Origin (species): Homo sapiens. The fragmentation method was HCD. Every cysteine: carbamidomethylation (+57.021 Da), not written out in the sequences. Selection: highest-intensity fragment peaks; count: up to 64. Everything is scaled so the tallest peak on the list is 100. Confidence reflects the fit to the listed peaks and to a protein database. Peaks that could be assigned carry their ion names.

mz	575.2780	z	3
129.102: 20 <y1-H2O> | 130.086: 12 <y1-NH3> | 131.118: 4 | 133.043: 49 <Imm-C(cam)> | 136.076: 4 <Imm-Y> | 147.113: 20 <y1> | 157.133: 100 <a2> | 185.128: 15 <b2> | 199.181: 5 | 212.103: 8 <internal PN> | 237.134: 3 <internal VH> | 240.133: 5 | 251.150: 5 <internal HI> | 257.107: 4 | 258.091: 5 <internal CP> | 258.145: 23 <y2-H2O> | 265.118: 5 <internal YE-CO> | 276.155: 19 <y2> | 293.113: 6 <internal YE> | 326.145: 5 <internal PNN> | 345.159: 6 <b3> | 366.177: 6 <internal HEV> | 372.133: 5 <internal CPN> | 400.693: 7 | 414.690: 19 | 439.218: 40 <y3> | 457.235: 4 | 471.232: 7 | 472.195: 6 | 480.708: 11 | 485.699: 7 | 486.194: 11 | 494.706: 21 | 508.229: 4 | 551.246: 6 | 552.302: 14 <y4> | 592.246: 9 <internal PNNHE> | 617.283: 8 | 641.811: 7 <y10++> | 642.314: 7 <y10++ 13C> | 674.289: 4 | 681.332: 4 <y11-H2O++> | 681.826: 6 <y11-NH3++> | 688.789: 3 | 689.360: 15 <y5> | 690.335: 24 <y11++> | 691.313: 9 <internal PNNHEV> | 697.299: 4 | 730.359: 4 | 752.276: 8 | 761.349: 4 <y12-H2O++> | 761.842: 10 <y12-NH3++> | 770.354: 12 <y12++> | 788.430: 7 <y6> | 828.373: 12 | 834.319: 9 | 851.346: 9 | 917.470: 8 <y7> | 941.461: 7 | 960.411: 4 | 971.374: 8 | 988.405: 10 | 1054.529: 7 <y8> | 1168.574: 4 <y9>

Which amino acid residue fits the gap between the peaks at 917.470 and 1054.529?
The spacing of 137.059 matches histidine (H), whose residue mass is 137.059.

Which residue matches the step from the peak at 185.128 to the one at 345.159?
The two peaks differ by 160.031; this matches cysteine (C) with carbamidomethylation, residue mass 160.031.

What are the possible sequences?
AICPNNHEVHIYEK (0.99)

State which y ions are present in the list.
y1, y2, y3, y4, y5, y6, y7, y8, y9, y10, y11 and y12.